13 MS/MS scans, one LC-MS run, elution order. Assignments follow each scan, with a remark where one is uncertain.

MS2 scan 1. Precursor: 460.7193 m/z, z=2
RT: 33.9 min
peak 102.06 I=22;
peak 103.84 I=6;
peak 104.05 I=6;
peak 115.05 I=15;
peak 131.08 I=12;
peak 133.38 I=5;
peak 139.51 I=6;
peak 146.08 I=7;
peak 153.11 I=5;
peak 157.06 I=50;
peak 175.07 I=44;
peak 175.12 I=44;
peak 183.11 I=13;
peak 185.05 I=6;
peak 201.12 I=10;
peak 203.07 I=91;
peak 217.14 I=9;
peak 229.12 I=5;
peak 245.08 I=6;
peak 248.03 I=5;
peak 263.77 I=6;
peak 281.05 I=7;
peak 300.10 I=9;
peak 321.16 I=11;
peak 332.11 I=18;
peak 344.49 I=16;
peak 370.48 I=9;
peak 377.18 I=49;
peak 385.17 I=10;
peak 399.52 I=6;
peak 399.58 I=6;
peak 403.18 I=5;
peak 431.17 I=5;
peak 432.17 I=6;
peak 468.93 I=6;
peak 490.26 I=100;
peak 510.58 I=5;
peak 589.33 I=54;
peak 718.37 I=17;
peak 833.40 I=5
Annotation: 175.12: y1+ | 377.18: y3+ | 490.26: y4+ | 589.33: y5+ | 718.37: y6+ | 833.40: y7+ | 203.07: b2+ | 332.11: b3+ | 431.17: b4+ | 185.05: b2-H2O+ | 175.07: a2+ | 403.18: a4+ | 183.11: internal-LS-H2O | 201.12: internal-LS | 229.12: internal-EV | 245.08: internal-DE | 102.06: imm E
Interpretation: SDEVLSDR, firm, 99%
Modified residues: none | Precursor mass error: -0.7 ppm | Intensity explained: 69% | Bond coverage: 6 of 7 | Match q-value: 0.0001 | Neutral mass: 919.424 Da | Order not shown by the fragments: S6-D7

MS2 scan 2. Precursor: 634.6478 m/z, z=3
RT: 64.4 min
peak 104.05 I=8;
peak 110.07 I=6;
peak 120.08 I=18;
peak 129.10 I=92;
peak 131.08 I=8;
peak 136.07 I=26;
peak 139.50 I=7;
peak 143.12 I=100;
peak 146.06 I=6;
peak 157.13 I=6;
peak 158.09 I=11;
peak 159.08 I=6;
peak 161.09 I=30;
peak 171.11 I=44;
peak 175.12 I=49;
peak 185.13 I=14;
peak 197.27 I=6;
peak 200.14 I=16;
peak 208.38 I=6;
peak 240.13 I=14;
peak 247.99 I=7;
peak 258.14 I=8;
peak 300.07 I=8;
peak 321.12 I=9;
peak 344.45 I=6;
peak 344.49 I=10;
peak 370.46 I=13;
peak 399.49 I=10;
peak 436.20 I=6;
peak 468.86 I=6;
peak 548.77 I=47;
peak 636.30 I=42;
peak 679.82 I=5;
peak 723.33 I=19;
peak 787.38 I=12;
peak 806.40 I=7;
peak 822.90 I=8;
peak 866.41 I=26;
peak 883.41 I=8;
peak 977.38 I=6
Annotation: 175.12: y1+ | 883.41: y8+ | 548.77: y10++ | 679.82: y12++ | 723.33: y13++ | 787.38: y14++ | 822.90: y15++ | 866.41: y16++ | 171.11: b2+ | 258.14: b3+ | 806.40: b8+ | 158.09: y1-NH3+ | 240.13: b3-H2O+ | 143.12: a2+ | 131.08: internal-SA-CO | 159.08: internal-SA | 200.14: internal-AK | 104.05: imm M | 120.08: imm F | 136.07: imm Y
Interpretation: GLSAKSFDGRGNYSMGVR, good, 90%
Modified residues: none | Precursor mass error: +0.1 ppm | Intensity explained: 60% | Bond coverage: 8 of 17 | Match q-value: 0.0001 | Neutral mass: 1900.922 Da | Order not shown by the fragments: G1-L2, F7-D8, G9-R10, G11-V17

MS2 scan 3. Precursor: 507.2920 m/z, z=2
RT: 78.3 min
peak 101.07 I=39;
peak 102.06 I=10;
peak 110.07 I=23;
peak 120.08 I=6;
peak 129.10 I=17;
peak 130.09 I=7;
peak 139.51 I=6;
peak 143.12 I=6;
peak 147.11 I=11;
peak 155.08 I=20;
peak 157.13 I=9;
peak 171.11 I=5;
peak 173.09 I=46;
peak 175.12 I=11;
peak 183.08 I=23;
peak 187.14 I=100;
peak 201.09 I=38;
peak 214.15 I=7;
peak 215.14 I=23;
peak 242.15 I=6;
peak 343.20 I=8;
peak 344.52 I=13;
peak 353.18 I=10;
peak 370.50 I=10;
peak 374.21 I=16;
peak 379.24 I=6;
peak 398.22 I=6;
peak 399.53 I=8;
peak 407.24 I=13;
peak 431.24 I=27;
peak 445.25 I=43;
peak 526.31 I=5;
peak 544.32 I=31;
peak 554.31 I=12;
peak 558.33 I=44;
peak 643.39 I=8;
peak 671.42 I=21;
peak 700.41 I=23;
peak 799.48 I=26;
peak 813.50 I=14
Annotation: 147.11: y1+ | 431.24: y3+ | 544.32: y4+ | 643.39: y5+ | 700.41: y6+ | 813.50: y7+ | 201.09: b2+ | 129.10: y1-H2O+ | 130.09: y1-NH3+ | 526.31: y4-H2O+ | 183.08: b2-H2O+ | 353.18: b4-H2O+ | 102.06: a1+ | 173.09: a2+ | 242.15: internal-ALG | 398.22: internal-LHF | 407.24: internal-GVLH | 110.07: imm H | 120.08: imm F
Interpretation: EALGVLHFK, firm, 99%
Modified residues: none | Precursor mass error: -1.1 ppm | Intensity explained: 43% | Bond coverage: 6 of 8 | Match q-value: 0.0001 | Neutral mass: 1012.569 Da | Order not shown by the fragments: E1-A2, H7-F8
Further peaks fit a co-eluting peptide: TLQLLAAGAR (2+, m/z 507.31): 175.12: y1+ | 215.14: b2+ | 343.20: b3+ | 374.21: y4+ | 445.25: y5+ | 558.33: y6+ | 671.42: y7+ | 799.48: y8+

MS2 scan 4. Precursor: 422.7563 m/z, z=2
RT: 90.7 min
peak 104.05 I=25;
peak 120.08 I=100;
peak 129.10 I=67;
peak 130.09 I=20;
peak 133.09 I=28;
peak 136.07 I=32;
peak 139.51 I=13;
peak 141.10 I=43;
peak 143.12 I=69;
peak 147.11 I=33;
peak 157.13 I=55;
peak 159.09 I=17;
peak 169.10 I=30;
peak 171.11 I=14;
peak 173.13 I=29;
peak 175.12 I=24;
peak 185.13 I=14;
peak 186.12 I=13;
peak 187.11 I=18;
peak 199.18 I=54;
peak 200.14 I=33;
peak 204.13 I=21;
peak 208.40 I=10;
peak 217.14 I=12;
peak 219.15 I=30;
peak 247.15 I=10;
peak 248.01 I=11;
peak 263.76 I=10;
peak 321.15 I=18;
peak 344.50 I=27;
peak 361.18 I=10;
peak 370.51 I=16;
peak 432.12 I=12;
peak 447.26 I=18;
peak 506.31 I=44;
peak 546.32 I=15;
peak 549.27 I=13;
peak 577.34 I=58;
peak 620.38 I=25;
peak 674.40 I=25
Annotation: 175.12: y1+ | 506.31: y4+ | 120.08: imm F
Interpretation: (-17.03)-QKVAFIR, tentative, 50%
Neutral mass: 843.498 Da

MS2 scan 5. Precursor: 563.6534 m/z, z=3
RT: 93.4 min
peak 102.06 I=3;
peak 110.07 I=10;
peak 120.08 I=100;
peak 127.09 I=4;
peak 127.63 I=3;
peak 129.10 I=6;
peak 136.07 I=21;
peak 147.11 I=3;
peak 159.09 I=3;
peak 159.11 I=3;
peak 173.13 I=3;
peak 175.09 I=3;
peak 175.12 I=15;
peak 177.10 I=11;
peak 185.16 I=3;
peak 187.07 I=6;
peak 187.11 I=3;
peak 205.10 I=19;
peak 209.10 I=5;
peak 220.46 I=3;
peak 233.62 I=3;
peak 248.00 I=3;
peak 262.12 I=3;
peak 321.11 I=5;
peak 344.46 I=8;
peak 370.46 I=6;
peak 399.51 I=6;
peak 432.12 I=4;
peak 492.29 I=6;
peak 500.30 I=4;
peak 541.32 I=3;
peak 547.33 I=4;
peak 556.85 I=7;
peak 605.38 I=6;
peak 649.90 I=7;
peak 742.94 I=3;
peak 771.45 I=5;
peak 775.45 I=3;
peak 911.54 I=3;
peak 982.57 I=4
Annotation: 175.12: y1+ | 500.30: y9++ | 556.85: y10++ | 649.90: y12++ | 742.94: y14++ | 771.45: y15++ | 205.10: b2+ | 262.12: b3+ | 541.32: y4-NH3+ | 911.54: y8-NH3+ | 982.57: y9-NH3+ | 177.10: a2+ | 159.11: internal-SV-CO | 187.07: internal-GE | 187.11: internal-SV | 102.06: imm E | 120.08: imm F
Interpretation: FGGESVLAGSIIVRQR, good, 90%
Modified residues: none | Precursor mass error: +0.8 ppm | Intensity explained: 62% | Bond coverage: 7 of 15 | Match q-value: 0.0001 | Neutral mass: 1687.938 Da | Order not shown by the fragments: S5-V6, A8-Q15

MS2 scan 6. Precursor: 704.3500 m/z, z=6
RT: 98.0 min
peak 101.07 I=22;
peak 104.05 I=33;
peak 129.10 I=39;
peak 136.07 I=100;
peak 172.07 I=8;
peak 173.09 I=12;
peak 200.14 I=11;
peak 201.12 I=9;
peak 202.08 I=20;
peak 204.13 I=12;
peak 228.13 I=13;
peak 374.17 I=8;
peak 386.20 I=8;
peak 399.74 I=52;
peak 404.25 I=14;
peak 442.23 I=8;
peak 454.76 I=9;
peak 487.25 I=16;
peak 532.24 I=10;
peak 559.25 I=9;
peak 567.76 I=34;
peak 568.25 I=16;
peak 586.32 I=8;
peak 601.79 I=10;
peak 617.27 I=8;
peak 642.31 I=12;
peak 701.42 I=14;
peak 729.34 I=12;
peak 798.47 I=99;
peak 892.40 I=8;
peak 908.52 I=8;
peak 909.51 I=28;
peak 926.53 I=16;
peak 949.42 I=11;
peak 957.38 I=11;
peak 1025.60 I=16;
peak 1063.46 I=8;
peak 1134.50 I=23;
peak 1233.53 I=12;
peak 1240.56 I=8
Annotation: 204.13: y2+ | 404.25: y4+ | 701.42: y7+ | 798.47: y8+ | 399.74: y8++ | 926.53: y9+ | 1025.60: y10+ | 442.23: b4+ | 642.31: b6+ | 729.34: b7+ | 892.40: b8+ | 949.42: b9+ | 1063.46: b10+ | 532.24: b10++ | 1134.50: b11+ | 567.76: b11++ | 1240.56: b22++ | 129.10: y1-H2O+ | 908.52: y9-H2O+ | 909.51: y9-NH3+ | 454.76: y9-H2O++ | 559.25: b11-NH3++ | 172.07: internal-GN | 173.09: internal-TA | 200.14: internal-NI-CO | 201.12: internal-VT | 202.08: internal-SN | 228.13: internal-NI | 374.17: internal-TASN | 386.20: internal-ASNI | 101.07: imm Q | 104.05: imm M | 136.07: imm Y
Interpretation: KPTDAESYGNAIYIANHQNNYDMVTASNIVQPPTVTVGK, good, 90%
Modified residues: none | Precursor mass error: +1.9 ppm | Intensity explained: 89% | Bond coverage: 14 of 38 | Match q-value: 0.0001 | Neutral mass: 4220.056 Da | Order not shown by the fragments: K1-D4, A5-E6, I12-D22, M23-I29, P33-V35, T36-V37, G38-K39

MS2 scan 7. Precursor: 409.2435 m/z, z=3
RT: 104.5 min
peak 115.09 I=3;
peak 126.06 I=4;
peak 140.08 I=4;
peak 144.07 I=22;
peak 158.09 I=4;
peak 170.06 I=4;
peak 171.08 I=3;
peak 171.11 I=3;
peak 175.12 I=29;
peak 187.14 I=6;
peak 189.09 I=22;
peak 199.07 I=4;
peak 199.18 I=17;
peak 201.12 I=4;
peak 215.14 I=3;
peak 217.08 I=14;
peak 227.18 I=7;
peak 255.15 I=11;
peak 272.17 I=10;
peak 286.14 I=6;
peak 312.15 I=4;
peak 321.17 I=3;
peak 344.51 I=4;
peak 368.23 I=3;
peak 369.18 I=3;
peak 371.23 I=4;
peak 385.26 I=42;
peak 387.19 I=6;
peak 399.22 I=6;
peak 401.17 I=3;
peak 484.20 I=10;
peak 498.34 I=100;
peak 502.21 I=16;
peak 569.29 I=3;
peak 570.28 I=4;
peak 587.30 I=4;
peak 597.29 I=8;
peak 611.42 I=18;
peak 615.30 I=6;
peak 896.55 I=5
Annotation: 175.12: y1+ | 272.17: y2+ | 385.26: y3+ | 498.34: y4+ | 611.42: y5+ | 896.55: y8+ | 217.08: b2+ | 387.19: b4+ | 502.21: b5+ | 615.30: b6+ | 158.09: y1-NH3+ | 255.15: y2-NH3+ | 368.23: y3-NH3+ | 199.07: b2-H2O+ | 312.15: b3-H2O+ | 369.18: b4-H2O+ | 484.20: b5-H2O+ | 597.29: b6-H2O+ | 189.09: a2+ | 587.30: a6+ | 171.11: internal-IG | 187.14: internal-TI-CO | 199.18: internal-II-CO | 215.14: internal-TI | 227.18: internal-II | 286.14: internal-IGD | 399.22: internal-IGDI
Interpretation: DTIGDIIILPR, firm, 99%
Modified residues: none | Precursor mass error: +0.7 ppm | Intensity explained: 84% | Bond coverage: 9 of 10 | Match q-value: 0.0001 | Neutral mass: 1224.709 Da | Order not shown by the fragments: D1-T2

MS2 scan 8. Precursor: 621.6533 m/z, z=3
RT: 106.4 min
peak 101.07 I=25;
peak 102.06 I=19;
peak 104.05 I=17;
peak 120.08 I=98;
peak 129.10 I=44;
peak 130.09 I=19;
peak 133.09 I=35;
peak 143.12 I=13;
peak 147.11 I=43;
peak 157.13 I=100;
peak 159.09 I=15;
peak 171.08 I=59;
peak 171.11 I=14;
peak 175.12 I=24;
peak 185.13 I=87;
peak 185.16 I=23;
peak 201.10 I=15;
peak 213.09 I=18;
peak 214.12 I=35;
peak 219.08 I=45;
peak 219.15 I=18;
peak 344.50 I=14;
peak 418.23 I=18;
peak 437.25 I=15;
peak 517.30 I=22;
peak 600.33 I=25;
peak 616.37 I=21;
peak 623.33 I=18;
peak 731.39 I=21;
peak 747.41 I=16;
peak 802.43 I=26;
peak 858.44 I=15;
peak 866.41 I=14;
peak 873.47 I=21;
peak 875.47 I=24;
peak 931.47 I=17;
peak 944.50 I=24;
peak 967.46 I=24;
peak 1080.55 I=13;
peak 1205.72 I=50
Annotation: 175.12: y1+ | 437.25: y3+ | 623.33: y4+ | 866.41: y6+ | 967.46: y7+ | 1080.55: y8+ | 214.12: b3+ | 101.07: imm Q | 102.06: imm E | 104.05: imm M | 159.09: imm W
Interpretation: GGVVIEPMLTDQWYVR, good, 90%
Modified residues: none | Precursor mass error: -0.8 ppm | Intensity explained: 19% | Bond coverage: 7 of 15 | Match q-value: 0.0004 | Neutral mass: 1861.938 Da | Order not shown by the fragments: G1-V3, V4-M8, D11-Q12, Y14-V15

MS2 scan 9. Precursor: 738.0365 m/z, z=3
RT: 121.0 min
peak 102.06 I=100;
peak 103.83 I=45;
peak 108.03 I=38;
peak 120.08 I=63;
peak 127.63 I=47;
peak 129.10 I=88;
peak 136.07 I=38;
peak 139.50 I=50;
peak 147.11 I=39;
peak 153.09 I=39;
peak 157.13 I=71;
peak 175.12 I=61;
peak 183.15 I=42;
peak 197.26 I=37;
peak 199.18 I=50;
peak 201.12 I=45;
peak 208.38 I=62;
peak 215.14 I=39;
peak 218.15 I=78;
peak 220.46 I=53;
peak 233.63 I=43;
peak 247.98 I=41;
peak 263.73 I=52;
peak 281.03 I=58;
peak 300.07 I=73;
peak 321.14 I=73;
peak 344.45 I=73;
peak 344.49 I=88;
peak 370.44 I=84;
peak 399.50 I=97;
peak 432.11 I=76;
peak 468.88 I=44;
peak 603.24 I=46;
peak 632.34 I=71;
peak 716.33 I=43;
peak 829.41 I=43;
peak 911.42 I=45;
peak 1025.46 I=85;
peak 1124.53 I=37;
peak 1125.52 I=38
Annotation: 147.11: y1+ | 218.15: y2+ | 911.42: y8+ | 1025.46: y9+ | 1124.53: y10+ | 129.10: y1-H2O+ | 603.24: b6-NH3+ | 716.33: b7-NH3+ | 829.41: b8-NH3+ | 201.12: a2+ | 102.06: imm E | 120.08: imm F | 136.07: imm Y
Interpretation: IDGNYGIILEVNCQTDFVAK, good, 90%
Modified residues: none | Precursor mass error: -0.2 ppm | Intensity explained: 33% | Bond coverage: 5 of 19 | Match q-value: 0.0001 | Neutral mass: 2211.088 Da | Order not shown by the fragments: I1-E10, C13-V18

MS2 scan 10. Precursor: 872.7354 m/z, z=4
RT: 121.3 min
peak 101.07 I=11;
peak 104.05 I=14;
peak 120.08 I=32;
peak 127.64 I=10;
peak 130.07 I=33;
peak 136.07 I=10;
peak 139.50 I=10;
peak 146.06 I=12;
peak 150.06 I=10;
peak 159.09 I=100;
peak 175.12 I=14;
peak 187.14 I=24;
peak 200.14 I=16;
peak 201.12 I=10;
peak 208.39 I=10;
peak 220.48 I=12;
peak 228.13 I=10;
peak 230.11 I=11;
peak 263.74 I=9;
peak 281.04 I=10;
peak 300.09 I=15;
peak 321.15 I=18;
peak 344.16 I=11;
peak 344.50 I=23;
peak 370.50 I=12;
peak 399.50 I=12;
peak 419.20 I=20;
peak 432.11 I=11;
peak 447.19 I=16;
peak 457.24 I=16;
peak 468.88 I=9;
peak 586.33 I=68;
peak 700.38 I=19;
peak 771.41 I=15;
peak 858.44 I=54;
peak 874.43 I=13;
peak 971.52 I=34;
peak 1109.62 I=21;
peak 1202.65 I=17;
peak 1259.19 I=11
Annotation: 175.12: y1+ | 586.33: y5+ | 700.38: y6+ | 771.41: y7+ | 858.44: y8+ | 971.52: y9+ | 1109.62: b20++ | 1202.65: b21++ | 1259.19: b22++ | 187.14: a2+ | 200.14: internal-IN-CO | 201.12: internal-LS | 228.13: internal-IN | 101.07: imm Q | 120.08: imm F | 136.07: imm Y | 159.09: imm W
Interpretation: TLQLLAAGARETLQRYAITFWLLSANPSINR, good, 90%
Modified residues: none | Precursor mass error: +0.7 ppm | Intensity explained: 60% | Bond coverage: 8 of 30 | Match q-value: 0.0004 | Neutral mass: 3486.912 Da | Order not shown by the fragments: T1-F20, P27-N30

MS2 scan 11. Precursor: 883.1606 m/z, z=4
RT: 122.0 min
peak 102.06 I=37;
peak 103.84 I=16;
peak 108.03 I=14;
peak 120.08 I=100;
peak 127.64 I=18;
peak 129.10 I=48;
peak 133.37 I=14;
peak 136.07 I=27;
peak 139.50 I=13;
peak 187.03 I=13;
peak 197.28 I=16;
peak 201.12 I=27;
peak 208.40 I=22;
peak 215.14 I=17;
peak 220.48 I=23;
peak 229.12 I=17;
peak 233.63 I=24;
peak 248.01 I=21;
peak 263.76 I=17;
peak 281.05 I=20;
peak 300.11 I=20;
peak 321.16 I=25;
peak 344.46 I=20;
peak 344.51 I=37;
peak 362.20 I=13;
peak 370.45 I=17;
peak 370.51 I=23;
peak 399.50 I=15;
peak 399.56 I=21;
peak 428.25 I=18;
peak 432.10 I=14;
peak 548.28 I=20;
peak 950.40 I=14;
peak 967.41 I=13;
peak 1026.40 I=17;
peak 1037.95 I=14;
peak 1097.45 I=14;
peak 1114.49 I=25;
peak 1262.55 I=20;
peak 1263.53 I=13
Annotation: 362.20: y3+ | 548.28: y4+ | 1026.40: y8+ | 1262.55: y10+ | 1037.95: y18++ | 201.12: b2+ | 428.25: b4+ | 967.41: b9+ | 1114.49: b10+ | 129.10: y1-H2O+ | 950.40: b9-NH3+ | 1097.45: b10-NH3+ | 102.06: imm E | 120.08: imm F | 136.07: imm Y
Interpretation: VTNLTDYGCFVEIEEGVEGLVHVSEM(+15.99)DWTNK, good, 90%
Modified residues: oxidation on M26 | Precursor mass error: +1.9 ppm | Intensity explained: 47% | Bond coverage: 9 of 30 | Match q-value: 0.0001 | Neutral mass: 3528.613 Da | Order not shown by the fragments: V1-T2, N3-L4, T5-C9, V11-I13, E14-V21, H22-V23, S24-D27, T29-K31

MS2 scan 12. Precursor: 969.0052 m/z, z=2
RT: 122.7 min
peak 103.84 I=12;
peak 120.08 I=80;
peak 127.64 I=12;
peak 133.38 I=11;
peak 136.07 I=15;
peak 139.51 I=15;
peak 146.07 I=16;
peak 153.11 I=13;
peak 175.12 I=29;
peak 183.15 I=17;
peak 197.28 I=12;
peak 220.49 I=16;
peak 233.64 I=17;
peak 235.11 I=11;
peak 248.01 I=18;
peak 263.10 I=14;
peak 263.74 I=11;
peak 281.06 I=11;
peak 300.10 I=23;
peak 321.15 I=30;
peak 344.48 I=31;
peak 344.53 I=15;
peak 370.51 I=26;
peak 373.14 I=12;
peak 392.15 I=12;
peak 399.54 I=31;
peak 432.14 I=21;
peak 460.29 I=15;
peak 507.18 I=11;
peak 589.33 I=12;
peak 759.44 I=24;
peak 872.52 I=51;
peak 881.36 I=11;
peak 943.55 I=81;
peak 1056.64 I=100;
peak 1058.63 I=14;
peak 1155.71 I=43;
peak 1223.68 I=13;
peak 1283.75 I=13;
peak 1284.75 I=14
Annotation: 175.12: y1+ | 460.29: y4+ | 589.33: y5+ | 759.44: y7+ | 872.52: y8+ | 943.55: y9+ | 1056.64: y10+ | 1155.71: y11+ | 1283.75: y12+ | 263.10: b2+ | 881.36: b7+ | 235.11: a2+ | 373.14: internal-DEQ | 392.15: internal-FDE | 120.08: imm F | 1284.75: y12+ iso1
Interpretation: FDFDEQVLAIAVETLAR, firm, 99%
Modified residues: none | Precursor mass error: +0.9 ppm | Intensity explained: 56% | Bond coverage: 10 of 16 | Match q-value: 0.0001 | Neutral mass: 1935.996 Da | Order not shown by the fragments: F1-D2, F3-E5, A11-V12, T14-A16

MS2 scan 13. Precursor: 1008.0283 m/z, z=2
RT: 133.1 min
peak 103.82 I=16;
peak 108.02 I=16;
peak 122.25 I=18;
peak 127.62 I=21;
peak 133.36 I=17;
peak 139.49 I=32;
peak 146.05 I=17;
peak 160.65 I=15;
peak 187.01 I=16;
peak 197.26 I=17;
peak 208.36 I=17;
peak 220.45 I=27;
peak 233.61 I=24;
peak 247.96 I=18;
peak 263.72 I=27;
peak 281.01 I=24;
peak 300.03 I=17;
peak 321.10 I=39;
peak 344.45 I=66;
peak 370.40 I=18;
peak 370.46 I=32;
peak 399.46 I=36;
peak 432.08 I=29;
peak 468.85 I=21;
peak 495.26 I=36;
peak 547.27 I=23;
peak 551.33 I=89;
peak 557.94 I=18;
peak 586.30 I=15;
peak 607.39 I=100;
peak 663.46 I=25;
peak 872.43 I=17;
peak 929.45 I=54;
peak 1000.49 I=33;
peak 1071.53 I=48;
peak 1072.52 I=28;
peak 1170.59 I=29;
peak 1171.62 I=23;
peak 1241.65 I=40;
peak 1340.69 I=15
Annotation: 547.27: y5+ | 872.43: y8+ | 929.45: y9+ | 1000.49: y10+ | 1071.53: y11+ | 1170.59: y12+ | 1241.65: y13+ | 1340.69: y14+ | 586.30: b7-H2O+
Interpretation: FGVSAAAAVAVAAGPVEAAEEK, good, 90%
Modified residues: none | Precursor mass error: +2.4 ppm | Intensity explained: 23% | Bond coverage: 8 of 21 | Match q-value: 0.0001 | Neutral mass: 2014.042 Da | Order not shown by the fragments: F1-A8, P15-E17, A18-K22

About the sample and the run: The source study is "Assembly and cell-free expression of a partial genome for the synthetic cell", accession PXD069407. Experimental condition: material: cell-free expression reaction (PURE system); time: 16 h at 37 °C; extract: tryptic digest. The proteins had been digested by trypsin. Spectrometer: Q Exactive.